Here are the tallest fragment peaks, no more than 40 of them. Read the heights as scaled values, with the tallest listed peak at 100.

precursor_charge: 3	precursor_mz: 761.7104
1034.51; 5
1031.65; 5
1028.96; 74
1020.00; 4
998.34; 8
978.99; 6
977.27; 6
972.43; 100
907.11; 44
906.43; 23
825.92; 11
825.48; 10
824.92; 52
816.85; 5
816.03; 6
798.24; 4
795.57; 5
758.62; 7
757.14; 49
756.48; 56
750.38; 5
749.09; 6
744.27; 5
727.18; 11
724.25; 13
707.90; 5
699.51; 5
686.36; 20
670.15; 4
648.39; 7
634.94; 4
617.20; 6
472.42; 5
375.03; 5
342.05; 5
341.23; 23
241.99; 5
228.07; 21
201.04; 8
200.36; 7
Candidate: NLLMYHPADRGEAPLTEAER
Probability: 0.90
Mods: none
Molecular formula: C98H155N29O32S
Calculated monoisotopic mass: 2282.1114 Da
Bonds covered: 8 of 19
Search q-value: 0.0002
From protein: DGCR14-like protein (F17A17.13, Q9S7V6)
Species: Arabidopsis thaliana
Measured neutral mass: 2282.109 Da
Order not fixed by the main ion series: N1-L2, A8-G11, E12-E17, A18-R20
Assignments: 972.43 -> y17(2+), 1028.96 -> y18(2+), 756.48 -> y14(2+), 824.92 -> y15(2+), 906.43 -> y16(2+), 341.23 -> b3, 228.07 -> b2, 686.36 -> y18(3+), 816.03 -> y15-H2O(2+), 707.90 -> y13(2+), 375.03 -> y3, 634.94 -> b11(2+)

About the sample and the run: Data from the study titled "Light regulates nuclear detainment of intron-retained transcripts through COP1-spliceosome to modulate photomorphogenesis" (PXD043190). Sample organism: Arabidopsis thaliana. Experimental condition: genotype: DCS6 overexpression (YFP tag); treatment: immunoprecipitation bait DCS6 (YFP tag). Enzyme used for proteolysis: trypsin. Mass spectrometer: Orbitrap Fusion. Fragmentation method: HCD. Expect fragment mass errors of up to 0.5 m/z.